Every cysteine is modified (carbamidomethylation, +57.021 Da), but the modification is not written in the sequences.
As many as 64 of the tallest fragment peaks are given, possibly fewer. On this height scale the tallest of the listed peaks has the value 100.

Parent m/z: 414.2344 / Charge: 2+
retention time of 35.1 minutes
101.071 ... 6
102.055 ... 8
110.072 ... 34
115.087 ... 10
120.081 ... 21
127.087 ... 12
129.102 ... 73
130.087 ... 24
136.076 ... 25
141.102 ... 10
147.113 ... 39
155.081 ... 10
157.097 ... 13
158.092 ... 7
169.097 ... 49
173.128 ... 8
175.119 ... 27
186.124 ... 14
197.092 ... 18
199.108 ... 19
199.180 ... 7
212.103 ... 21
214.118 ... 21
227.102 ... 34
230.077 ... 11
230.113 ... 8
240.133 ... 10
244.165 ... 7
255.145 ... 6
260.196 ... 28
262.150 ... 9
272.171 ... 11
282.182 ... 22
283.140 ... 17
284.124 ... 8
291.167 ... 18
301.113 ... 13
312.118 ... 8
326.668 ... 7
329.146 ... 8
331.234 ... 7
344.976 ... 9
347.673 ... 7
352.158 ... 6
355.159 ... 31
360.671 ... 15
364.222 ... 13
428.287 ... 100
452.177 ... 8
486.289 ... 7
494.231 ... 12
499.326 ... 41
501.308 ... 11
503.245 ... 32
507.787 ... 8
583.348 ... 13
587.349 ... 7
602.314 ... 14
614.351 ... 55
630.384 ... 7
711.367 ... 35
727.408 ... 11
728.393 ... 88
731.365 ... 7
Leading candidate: VNDAPALK (99%)
Modified residues: none
Molecular formula: C36H62N10O12
Theoretical neutral mass: 826.4549 Da
Mass error: -0.7 ppm
Backbone bonds with an ion: 7 of 7
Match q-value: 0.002
Neutral mass: 826.454 Da
Termini: one end was not made by the enzyme
Order not fixed by the main ion series: none
Labelled peaks: 129.102 = y1-18, 130.087 = y1-17, 147.113 = y1, 186.124 = a2, 197.092 = b2-17, 214.118 = b2, 240.133 = int. APA, 260.196 = y2, 282.182 = int. PAL, 284.124 = int. DAP, 301.113 = int. NDA, 312.118 = b3-17, 329.146 = b3, 331.234 = y3, 355.159 = int. DAPA, 428.287 = y4, 499.326 = y5, 614.351 = y6, 711.367 = y7-17, 728.393 = y7

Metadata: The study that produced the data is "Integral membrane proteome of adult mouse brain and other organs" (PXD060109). The sample material stems from Mus musculus. Sample details: genotype: wild type; material: skeletal muscle; extract: integral membrane fraction (carbonate-extracted); time: adult. Protease for the digest: trypsin.